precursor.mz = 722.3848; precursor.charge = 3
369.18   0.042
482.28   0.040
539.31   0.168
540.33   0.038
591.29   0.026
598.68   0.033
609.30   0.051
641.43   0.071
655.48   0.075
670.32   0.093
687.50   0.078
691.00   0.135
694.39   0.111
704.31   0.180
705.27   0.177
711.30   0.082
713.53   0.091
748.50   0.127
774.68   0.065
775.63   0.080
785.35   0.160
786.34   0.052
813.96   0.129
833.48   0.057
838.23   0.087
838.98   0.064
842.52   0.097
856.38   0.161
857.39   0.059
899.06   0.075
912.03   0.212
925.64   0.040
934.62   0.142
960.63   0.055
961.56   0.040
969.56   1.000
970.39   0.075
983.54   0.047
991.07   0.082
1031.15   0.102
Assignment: NLDFQDVLDK[Label:13C(6)15N(2)]LADMGIAIR[Label:13C(6)15N(4)] - 99%
PTMs: a heavy SILAC label on K10 and a heavy SILAC label on R19
Precursor error: +0.4 ppm
Intensity explained: 66%
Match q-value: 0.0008
Organism: Homo sapiens
Neutral mass: 2164.133 Da
Stretches of unproven order: N1-D3, F4-K10
Labelled peaks:
369.18  y3+
482.28  y4+
539.31  y5+
540.33  y5+ isotope
598.68  b10++
655.48  b11++
670.32  y6+
691.00  b12++
748.50  b13++
785.35  y7+
786.34  y7+ isotope
813.96  b14++
833.48  b15-H2O++
842.52  b15++
856.38  y8+
857.39  y8+ isotope
899.06  b16++
912.03  y16++
934.62  b17++
969.56  y17++ or y9+
991.07  b18++

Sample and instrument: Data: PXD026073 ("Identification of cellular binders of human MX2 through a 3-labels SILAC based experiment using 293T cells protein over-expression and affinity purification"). This one is from Homo sapiens. Sample conditions: strain: 293T; material: cell lysate; extract: streptavidin affinity purification. Proteins were cut into peptides with trypsin. Measurements were performed with LTQ Orbitrap Velos as the instrument. MS2 resolution: low (0.5 m/z tolerance).